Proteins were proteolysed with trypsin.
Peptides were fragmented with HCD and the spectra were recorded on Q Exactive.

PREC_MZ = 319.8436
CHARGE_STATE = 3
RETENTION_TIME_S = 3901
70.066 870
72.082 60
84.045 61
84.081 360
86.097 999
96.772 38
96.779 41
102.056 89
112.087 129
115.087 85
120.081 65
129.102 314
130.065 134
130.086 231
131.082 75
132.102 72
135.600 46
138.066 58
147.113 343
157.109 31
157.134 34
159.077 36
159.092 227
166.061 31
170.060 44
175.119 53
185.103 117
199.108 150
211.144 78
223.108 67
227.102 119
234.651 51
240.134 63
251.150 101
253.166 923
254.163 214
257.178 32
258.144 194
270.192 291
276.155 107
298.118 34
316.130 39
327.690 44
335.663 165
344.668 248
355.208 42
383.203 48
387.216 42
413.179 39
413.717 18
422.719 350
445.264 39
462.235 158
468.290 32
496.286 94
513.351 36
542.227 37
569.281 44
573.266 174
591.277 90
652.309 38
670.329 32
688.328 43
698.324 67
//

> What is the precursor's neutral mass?
Computed: 956.509 Da. Method: (m/z − 1.00728) × 3.

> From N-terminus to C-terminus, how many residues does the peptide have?
A total of 7 residues.

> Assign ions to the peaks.
147.113 -> y1 +K; 276.155 -> y2 +E; 462.235 -> y3 +W; 591.277 -> y4 +E; 688.328 -> y5 +P; 344.668 -> y5 2+; 422.719 -> y6 2+ +R; 270.192 -> b2 +LR; 135.600 -> b2 2+; 496.286 -> b4 +PE; 129.102 -> y1-H2O; 130.086 -> y1-NH3; 258.144 -> y2-H2O; 130.065 -> y2-NH3 2+; 223.108 -> y3-NH3 2+; 573.266 -> y4-H2O; 335.663 -> y5-H2O 2+; 413.717 -> y6-H2O 2+; 253.166 -> b2-NH3; 175.119 -> b3-H2O 2+; 240.134 -> b4-NH3 2+; 468.290 -> a4; 199.108 -> internal-PE-CO; 227.102 -> internal-PE; 254.163 -> internal-RP; 298.118 -> internal-EW-H2O; 316.130 -> internal-EW; 383.203 -> internal-RPE; 413.179 -> internal-PEW; 542.227 -> internal-PEWE; 569.281 -> internal-RPEW; 70.066 -> imm. P; 84.045 -> imm. E-H2O; 84.081 -> imm. K-NH3; 86.097 -> imm. L/I; 102.056 -> imm. E; 112.087 -> imm. R-NH3; 159.092 -> imm. W

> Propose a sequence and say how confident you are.
LRPEWEK 99%

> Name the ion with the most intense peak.
The peak at m/z 86.097 is the ion imm. L/I, which here means the immonium ion of leucine or isoleucine.

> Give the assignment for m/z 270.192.
The ion observed at m/z 270.192 is b2. It represents the first 2 residues (LR), charge 1+.